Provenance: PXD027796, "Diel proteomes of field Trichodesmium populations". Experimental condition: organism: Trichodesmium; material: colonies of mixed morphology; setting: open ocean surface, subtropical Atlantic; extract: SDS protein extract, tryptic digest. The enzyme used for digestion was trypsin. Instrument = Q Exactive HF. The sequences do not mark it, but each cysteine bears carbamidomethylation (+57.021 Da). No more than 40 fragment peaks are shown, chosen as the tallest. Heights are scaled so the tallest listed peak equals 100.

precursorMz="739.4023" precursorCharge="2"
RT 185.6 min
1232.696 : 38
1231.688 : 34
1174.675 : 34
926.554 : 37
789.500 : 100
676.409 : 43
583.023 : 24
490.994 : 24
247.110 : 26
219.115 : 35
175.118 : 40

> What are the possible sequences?
- M[+15.9949]VGFTHIFQLLR 0.99

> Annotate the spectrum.
y_1 (175.118); a_2 (219.115); b_2 (247.110); y_5 (676.409); y_6 (789.500); y_7 (926.554); y_9 (1174.675); y_10 (1231.688); y_10 M+1 (1232.696)

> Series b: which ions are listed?
b2.

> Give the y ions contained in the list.
y1, y5, y6, y7, y9 and y10.